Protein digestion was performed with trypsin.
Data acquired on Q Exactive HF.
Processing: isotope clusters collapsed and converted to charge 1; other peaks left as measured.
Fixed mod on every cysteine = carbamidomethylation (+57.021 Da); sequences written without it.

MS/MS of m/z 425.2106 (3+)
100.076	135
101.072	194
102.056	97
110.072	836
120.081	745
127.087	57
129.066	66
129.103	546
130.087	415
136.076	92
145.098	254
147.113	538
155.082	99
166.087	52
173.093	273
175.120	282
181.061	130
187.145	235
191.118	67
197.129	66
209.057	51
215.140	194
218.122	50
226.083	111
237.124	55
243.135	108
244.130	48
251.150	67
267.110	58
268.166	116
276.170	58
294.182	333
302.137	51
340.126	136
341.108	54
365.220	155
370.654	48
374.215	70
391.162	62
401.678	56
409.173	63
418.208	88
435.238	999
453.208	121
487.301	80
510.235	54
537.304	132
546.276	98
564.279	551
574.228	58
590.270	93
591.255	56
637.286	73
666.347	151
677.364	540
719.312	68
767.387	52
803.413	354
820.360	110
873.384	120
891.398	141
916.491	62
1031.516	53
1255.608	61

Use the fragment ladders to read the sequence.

The 3+ precursor ion, m/z 425.2106, has neutral mass 1272.610 Da.

The y-ion series, read from the C-terminus, with a start of 19.018 (water plus a proton):
y1 147.113: +128.095 = K
y2 294.182: +147.069 = F
y3 365.220: +71.038 = A
y5 537.304: +172.084 = a gap that could be A + T
y6 666.347: +129.043 = E
y7 803.413: +137.066 = H
y8 916.491: +113.078 = L/I
y9 1031.516: +115.025 = D
Gap between the last y ion and the whole peptide (MH+): 242.10 = a gap that could be N + Q

Combined: {242.10}DLHE{172.084}AFK. These steps give only the mass of each gap. Read L as L or I.

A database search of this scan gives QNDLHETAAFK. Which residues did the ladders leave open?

242.10: QN, 242.102 by calculation
172.084: TA, 172.085 by calculation
The whole peptide comes to 1272.610 Da, against 1272.610 measured.

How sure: 0.99
What each peak is: y1 147.113, y2 294.182, y3 365.220, y5 537.304, y6 666.347, y7 803.413, y8 916.491, y9 1031.516, y1-H2O 129.103, y1-NH3 130.087, y2-H2O 276.170, y10-H2O^2+ 564.279, b2-NH3 226.083, b3-H2O 340.126, b3-NH3 341.108, b4-H2O 453.208, b5-H2O 590.270, b5-NH3 591.255, b6-H2O 719.312, b7-H2O 820.360, b8-H2O 891.398, a1 101.072, internal TA-CO 145.098, internal TA-H2O 155.082, internal TA 173.093, internal TAA 244.130, internal LH 251.150, internal HE 267.110, internal ETA 302.137, immonium E 102.056, immonium H 110.072, immonium F 120.081